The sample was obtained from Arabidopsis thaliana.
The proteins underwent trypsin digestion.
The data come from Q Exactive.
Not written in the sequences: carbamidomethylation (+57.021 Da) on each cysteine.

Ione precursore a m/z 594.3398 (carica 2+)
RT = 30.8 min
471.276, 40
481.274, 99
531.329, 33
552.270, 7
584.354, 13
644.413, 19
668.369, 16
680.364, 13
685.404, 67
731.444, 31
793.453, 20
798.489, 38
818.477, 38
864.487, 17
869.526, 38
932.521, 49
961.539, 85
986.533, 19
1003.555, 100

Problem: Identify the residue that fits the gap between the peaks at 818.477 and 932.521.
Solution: Subtraction gives 114.044, which matches the residue mass of asparagine (N) (114.043).

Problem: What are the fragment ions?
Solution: 531.329 = y5 | 644.413 = y6 | 731.444 = y7 | 818.477 = y8 | 932.521 = y9 | 986.533 = y10-NH3 | 1003.555 = y10

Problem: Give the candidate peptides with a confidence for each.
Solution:
1. AIANSSIGVSLR | high, 90%
Looks chimeric with: IIPALKEEFK (2+, m/z 594.36): 552.270 = y4 | 680.364 = y5 | 793.453 = y6 | 864.487 = y7 | 961.539 = y8